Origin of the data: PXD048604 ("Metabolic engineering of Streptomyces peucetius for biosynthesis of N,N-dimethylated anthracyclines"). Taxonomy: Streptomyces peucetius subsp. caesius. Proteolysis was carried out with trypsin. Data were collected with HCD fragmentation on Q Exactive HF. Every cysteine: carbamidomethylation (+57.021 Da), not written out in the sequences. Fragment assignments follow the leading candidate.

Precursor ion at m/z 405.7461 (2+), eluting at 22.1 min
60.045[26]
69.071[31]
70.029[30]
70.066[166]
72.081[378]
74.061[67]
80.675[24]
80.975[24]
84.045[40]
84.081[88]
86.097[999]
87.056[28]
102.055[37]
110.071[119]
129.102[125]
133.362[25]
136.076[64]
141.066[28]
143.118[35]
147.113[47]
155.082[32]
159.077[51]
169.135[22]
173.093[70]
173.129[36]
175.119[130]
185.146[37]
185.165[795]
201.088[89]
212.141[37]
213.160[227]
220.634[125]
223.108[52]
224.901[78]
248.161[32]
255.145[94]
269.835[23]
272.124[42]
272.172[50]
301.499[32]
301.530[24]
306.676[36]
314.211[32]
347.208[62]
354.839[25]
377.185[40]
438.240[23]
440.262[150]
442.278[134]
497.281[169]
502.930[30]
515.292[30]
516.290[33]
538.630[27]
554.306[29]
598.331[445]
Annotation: y1 +R 175.119, y2 +P 272.172, y4 +PA 440.262, y4 2+ 220.634, y5 +G 497.281, y6 +T 598.331, b2 +VI 213.160, b3 +T 314.211, y2-NH3 255.145, y7-H2O 2+ 347.208, a2 185.165, TG-H2O internal 141.066, GP internal 155.082, TG internal 159.077, imm. P 70.066, imm. V 72.081, imm. T 74.061, imm. L/I 86.097
Rank 1: VITGPAPR
How sure: high, 99%
Mods: none | Molecular formula: C36H63N11O10 | Theoretical neutral mass: 809.4759 Da | Protein match: Integral membrane protein (OGH68_11785, A0ABY6I791) | Protein positions: 547-554 | Measured neutral mass: 809.478 Da | Order not shown by the fragments: V1-I2, P5-A6